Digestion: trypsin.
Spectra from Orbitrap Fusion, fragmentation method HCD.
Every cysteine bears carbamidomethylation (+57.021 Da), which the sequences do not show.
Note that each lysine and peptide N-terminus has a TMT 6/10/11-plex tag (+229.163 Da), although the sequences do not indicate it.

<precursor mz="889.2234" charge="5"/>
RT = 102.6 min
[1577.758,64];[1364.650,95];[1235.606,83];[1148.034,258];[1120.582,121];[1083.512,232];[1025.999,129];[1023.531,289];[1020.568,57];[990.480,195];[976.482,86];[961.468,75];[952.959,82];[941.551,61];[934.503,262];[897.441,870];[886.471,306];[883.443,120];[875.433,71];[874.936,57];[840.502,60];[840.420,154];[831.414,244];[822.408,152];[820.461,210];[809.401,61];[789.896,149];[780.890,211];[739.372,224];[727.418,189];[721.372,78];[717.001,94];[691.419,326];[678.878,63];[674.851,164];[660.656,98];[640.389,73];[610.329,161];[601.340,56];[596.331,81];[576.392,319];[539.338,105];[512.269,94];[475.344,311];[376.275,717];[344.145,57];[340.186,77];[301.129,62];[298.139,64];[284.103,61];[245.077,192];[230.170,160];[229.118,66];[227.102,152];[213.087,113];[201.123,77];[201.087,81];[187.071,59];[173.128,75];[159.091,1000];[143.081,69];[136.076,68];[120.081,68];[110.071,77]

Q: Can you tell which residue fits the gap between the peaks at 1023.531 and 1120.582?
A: It works out to 97.051, which fits proline (P) (residue mass 97.053).

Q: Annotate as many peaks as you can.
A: 376.275 (y1 +K), 475.344 (y2 +V), 576.392 (y3 +T), 691.419 (y4 +D), 820.461 (y5 +E), 934.503 (y6 +N), 1235.606 (y8 +DW), 1364.650 (y9 +E), 1577.758 (y12 +GGV), 601.340 (b3 +IEE), 886.471 (b6 +AVD), 1023.531 (b7 +H), 512.269 (b7^2), 1120.582 (b8 +P), 610.329 (b9^2 +V), 674.851 (b10^2 +E), 739.372 (b11^2 +E), 789.896 (b12^2 +T), 840.420 (b13^2 +T), 897.441 (b14^2 +N), 990.480 (b15^2 +W), 1025.999 (b16^2 +A), 1083.512 (b17^2 +D), 1148.034 (b18^2 +E), 780.890 (b12-H2O^2), 831.414 (b13-H2O^2), 143.081 (int. AA), 173.128 (int. TV-CO), 187.071 (int. AD), 201.087 (int. EA), 201.123 (int. TV), 229.118 (int. VE), 245.077 (int. DE), 301.129 (int. NW), 344.145 (int. DEV), 110.071 (immonium H), 159.091 (immonium W), 230.170 (tag ion)

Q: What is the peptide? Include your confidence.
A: IEEAVDHPVEETTNWADEVAAETVGGVEDWNEDTVK
Assignment confidence: fairly high, 90%

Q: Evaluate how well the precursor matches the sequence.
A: The calculated m/z is 889.2298, so the error is -7.2 ppm.

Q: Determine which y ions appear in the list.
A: y1, y2, y3, y4, y5, y6, y8, y9 and y12.

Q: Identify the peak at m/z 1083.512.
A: The m/z 1083.512 peak is b17^2, meaning the first 17 residues (IEEAVDHPVEETTNWAD), charge 2+.

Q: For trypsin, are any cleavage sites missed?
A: No, none.